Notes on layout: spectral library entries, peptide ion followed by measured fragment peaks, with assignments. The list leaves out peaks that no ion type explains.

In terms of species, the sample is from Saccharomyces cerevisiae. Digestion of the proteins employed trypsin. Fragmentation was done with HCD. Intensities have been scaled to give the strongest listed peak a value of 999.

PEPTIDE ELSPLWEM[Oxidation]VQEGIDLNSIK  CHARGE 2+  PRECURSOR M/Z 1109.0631
129.103	382	y1-18
130.087	317	y1-17
147.114	426	y1
159.093	549	Imm-W
183.150	633	int(PL-28)
185.092	273	int(SP)
211.145	714	int(PL)
215.141	449	a2
243.135	212	b2
280.167	246	int(LSP-18)
298.179	525	int(LSP)
312.157	287	b3-18
330.170	250	b3
347.231	374	y3
397.223	407	int(PLW)
409.210	363	b4-18
461.275	423	y4
463.165	208	int(WEM[Oxidation])
526.269	518	int(PLWE)
540.310	237	b5
574.362	629	y5
689.387	924	y6
708.375	434	b6-18
726.385	266	b6
772.373	344	int(PLWEM[Oxidation]V)
855.432	202	b7
859.499	999	y8
912.488	277	y16-64(2+)
944.475	863	y16(2+)
970.527	292	y9-18
988.536	865	y9
1099.571	815	y10-17
1100.561	438	prec-17(2+)
1101.537	482	b9
1116.597	741	y10
1215.671	749	y11
1298.705	539	y12-64
1362.708	360	y12
1363.714	405	y12 M+1
1491.752	615	y13
1677.842	279	y14
Confidence in the match: near certain

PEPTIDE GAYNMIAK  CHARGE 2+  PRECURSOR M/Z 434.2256
101.071	554	a2
104.053	52	Imm-M
129.066	206	b2
129.103	252	y1-18
130.087	113	y1-17
136.076	999	Imm-Y
147.113	276	y1
157.135	70	int(IA-28)
185.129	76	int(IA)
200.140	72	y2-18
201.125	52	y2-17
207.114	96	int(AY-28)
218.151	271	y2
235.109	171	int(AY)
246.092	109	int(NM)
278.114	227	int(YN)
331.235	53	y3
359.178	71	int(NMI)
409.159	170	int(YNM)
462.277	103	y4
559.297	61	y5-17
576.323	223	y5
739.381	251	y6
Confidence in the match: near certain

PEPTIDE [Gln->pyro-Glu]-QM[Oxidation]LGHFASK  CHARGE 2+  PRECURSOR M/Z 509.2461
110.072	849	Imm-H
120.081	545	Imm-F
129.103	999	y1-18
130.087	546	y1-17
147.113	655	y1
234.146	314	y2
259.076	623	b2
305.185	221	y3
452.254	322	y4
477.250	681	prec-64(2+)
646.336	546	y6
Confidence in the match: near certain